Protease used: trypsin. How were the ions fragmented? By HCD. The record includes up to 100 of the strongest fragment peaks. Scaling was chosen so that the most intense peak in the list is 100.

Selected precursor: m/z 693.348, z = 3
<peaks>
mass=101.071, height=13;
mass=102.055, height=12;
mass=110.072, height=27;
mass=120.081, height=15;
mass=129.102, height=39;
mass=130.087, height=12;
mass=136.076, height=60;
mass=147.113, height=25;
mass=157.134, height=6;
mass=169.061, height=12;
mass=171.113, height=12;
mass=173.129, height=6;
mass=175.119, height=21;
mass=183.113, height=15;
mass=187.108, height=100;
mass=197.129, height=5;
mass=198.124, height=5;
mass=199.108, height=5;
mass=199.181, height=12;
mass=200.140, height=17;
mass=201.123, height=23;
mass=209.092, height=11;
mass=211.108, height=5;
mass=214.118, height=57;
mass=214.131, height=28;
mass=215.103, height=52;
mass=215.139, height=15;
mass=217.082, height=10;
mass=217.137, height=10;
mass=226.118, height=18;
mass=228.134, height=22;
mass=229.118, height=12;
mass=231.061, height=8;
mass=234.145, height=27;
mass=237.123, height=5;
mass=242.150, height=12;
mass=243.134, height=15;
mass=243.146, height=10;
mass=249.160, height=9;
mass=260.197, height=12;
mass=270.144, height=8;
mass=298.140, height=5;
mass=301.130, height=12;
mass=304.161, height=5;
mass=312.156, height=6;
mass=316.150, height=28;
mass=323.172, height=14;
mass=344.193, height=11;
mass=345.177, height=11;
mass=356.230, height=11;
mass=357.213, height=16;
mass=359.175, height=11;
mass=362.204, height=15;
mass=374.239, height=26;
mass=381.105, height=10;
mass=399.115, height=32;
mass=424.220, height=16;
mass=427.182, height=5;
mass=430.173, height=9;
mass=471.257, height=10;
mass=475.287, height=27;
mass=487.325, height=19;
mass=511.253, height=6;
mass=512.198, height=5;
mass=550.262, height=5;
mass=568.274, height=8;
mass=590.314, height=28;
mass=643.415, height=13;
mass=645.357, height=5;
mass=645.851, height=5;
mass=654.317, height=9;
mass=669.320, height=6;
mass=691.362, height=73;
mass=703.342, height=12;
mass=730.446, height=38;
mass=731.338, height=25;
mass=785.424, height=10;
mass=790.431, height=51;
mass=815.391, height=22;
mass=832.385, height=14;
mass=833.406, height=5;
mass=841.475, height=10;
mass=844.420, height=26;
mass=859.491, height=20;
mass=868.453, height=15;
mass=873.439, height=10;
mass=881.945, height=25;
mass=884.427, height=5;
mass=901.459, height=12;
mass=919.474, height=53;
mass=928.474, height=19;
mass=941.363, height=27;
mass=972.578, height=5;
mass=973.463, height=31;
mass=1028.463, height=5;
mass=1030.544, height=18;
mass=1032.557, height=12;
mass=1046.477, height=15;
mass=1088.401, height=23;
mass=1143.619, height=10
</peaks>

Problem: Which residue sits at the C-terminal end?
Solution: The residue is lysine (K).

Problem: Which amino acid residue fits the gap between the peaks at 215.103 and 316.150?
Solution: They sit 101.047 apart, and that matches threonine (T) (residue mass 101.048).

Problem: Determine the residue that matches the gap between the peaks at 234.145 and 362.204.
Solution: It works out to 128.059, which fits glutamine (Q) (residue mass 128.059).

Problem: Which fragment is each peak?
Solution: y1 +K (147.113), y2 +S (234.145), y3 +Q (362.204), y4 +L (475.287), y5 +D (590.314), y6 +T (691.362), y7 +V (790.431), y8 +E (919.474), y9 +I (1032.557), y16^2+ (881.945), b2 +DV (215.103), b3 +T (316.150), b10 (1046.477), y1-18 (129.102), y1-17 (130.087), y3-18 (344.193), y3-17 (345.177), y8-18 (901.459), y16-17^2+ (873.439), b3-18 (298.140), b10-18 (1028.463), a2 (187.108), int. PPQ (323.172), int. TPPQ (424.220), int. PPQTS (511.253), int. PPQTSG (568.274), Q immonium (101.071), E immonium (102.055), Y immonium (136.076)

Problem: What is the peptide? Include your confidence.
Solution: DVTPPQTSGYIEVTDLQSK (0.99)

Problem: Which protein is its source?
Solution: von Willebrand factor A domain-containing protein 8 (VWA8, A3KMH1, Homo sapiens), residues 1443 to 1461.

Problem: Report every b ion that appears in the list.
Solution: b2, b3 and b10.

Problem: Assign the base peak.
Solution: m/z 187.108, ion a2, the first 2 residues (DV), charge 1+, minus CO.